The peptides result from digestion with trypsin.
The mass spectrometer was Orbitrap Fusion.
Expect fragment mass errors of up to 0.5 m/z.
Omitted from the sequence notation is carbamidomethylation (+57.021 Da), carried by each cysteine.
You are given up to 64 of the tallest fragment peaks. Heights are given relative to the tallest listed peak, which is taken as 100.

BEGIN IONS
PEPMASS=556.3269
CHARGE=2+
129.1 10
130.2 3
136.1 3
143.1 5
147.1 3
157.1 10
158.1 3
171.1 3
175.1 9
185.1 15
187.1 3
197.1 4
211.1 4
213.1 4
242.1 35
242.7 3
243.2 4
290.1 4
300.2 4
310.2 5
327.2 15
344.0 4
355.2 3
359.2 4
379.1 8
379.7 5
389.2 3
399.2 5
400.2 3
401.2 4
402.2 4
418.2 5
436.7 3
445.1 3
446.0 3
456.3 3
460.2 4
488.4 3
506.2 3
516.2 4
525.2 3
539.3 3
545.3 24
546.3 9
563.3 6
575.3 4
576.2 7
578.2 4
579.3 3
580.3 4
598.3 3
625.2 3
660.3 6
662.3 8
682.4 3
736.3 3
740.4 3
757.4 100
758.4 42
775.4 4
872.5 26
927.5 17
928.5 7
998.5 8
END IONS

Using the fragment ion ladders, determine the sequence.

Precursor m/z 556.3269, charge 2+, neutral mass 1110.639 Da.

We read the y series from the C-terminus, starting from water plus a proton (19.018):
y1 175.1: +156.1 = R
y3 359.2: +184.1 = a gap, perhaps A + L/I, or P + S
y 545.3: +186.1 = a gap, perhaps W, or A + D, or E + G, or S + V
y 660.3: +115.0 = D
y 757.4: +97.1 = P
y 927.5: +170.1 = a gap, perhaps A + V, or G + L/I
y 998.5: +71.0 = A
How far from the last y ion to MH+? 113.1 = L/I

We read the b series from the N-terminus, starting from a proton (1.007):
b2 185.1: +184.1 = a gap, perhaps A + L/I, or P + S
b3 242.1: +57.0 = G
b4 355.2: +113.1 = L/I

Partial sequence: LAGLPD<186.1><184.1>R. Leu and Ile weigh the same, so both are written L.

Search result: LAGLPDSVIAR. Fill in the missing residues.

- SV: calculated 186.100, observed 186.1
- IA: calculated 184.121, observed 184.1
Calculated mass 1110.640 Da; observed 1110.639 Da.

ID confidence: 99%
Assignments: a2 or y1-18 = 157.1, y1 = 175.1, b2 = 185.1, b3 = 242.1, a4 = 327.2, b4 = 355.2, y3 = 359.2, y7(2+) = 379.1, a6 = 539.3, y5 = 545.3, y5+i = 546.3, y6 = 660.3, y7-17 = 740.4, y7 = 757.4, y7+i = 758.4, y9 = 927.5, y9+i = 928.5, y10 = 998.5